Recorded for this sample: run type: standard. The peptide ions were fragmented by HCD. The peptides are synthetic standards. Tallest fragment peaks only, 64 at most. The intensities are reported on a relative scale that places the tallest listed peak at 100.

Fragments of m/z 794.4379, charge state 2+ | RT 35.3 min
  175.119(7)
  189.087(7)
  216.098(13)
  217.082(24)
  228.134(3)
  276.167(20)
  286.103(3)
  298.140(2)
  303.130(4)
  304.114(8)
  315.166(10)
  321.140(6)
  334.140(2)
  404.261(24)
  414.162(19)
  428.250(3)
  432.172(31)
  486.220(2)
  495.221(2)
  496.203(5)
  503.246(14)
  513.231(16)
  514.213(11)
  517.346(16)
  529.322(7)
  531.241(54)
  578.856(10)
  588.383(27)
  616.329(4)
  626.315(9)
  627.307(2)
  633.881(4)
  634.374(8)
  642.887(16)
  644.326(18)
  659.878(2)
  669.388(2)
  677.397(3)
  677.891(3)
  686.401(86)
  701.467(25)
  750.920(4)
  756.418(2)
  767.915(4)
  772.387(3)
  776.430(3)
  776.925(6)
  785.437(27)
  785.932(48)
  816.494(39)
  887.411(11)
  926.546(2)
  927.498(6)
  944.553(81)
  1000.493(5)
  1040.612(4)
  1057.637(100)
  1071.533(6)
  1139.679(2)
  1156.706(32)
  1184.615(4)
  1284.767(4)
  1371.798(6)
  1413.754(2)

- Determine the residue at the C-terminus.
  Arginine [R].

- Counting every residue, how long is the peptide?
  Number of residues: 14.

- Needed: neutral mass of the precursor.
  Taking the proton mass 1.00728 off the m/z and then multiplying by 2 gives 1586.861 Da.

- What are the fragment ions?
  175.119: y1; 189.087: a2; 216.098: internal-SQ; 217.082: b2; 228.134: internal-QV; 276.167: y2; 286.103: b3-H2O; 304.114: b3; 315.166: internal-SQV; 404.261: y3; 414.162: b4-H2O; 428.250: internal-SQVI; 432.172: b4; 503.246: a5; 513.231: b5-H2O; 514.213: b5-NH3; 517.346: y4; 529.322: y9++; 531.241: b5; 578.856: y10++; 588.383: y5; 616.329: a6; 626.315: b6-H2O; 633.881: y11-H2O++; 634.374: y11-NH3++; 642.887: y11++; 644.326: b6; 677.397: y12-H2O++; 677.891: y12-NH3++; 686.401: y12++; 701.467: y6; 750.920: y13++; 772.387: b7; 785.437: p-H2O++; 785.932: p-NH3++; 816.494: y7; 887.411: b8; 926.546: y8-H2O; 944.553: y8; 1000.493: b9; 1040.612: y9-NH3; 1057.637: y9; 1071.533: b10; 1139.679: y10-NH3; 1156.706: y10; 1184.615: b11; 1284.767: y11; 1371.798: y12; 1413.754: b13

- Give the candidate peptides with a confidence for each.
  1. SESQVIQDIALKTR | 99%

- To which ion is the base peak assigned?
  The peak at m/z 1057.637 is y9: the last 9 residues (IQDIALKTR), charge 1+.